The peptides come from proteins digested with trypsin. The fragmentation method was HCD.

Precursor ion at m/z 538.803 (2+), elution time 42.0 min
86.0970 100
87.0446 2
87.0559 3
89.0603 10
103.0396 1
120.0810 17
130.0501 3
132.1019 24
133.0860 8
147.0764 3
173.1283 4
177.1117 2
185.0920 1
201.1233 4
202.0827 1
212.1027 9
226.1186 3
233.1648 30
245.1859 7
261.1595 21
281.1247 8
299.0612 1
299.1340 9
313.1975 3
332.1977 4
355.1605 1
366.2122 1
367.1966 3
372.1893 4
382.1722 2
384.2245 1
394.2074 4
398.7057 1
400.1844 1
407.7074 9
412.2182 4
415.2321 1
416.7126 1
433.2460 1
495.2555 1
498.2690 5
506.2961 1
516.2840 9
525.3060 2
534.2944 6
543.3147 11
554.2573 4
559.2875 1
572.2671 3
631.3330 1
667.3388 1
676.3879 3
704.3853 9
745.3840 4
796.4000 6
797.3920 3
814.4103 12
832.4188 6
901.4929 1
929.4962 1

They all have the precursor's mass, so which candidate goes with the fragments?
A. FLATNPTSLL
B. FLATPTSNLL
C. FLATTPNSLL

C (FLATTPNSLL). Matched ions (b and y): 7 for A, 7 for B and 9 for C.

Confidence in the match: high, 99%
Identified fragments:
mz,ion
132.1019,y1
245.1859,y2
543.3147,y5
261.1595,b2
332.1977,b3
433.2460,b4
534.2944,b5
745.3840,b7
832.4188,b8
525.3060,y5-H2O
415.2321,b4-H2O
516.2840,b5-H2O
814.4103,b8-H2O
233.1648,a2
506.2961,a5
173.1283,int. SL-CO
201.1233,int. SL
202.0827,int. NS
212.1027,int. PN
281.1247,int. PNS-H2O
299.1340,int. PNS
400.1844,int. TPNS
412.2182,int. PNSL
86.0970,immonium L/I
87.0559,immonium N
120.0810,immonium F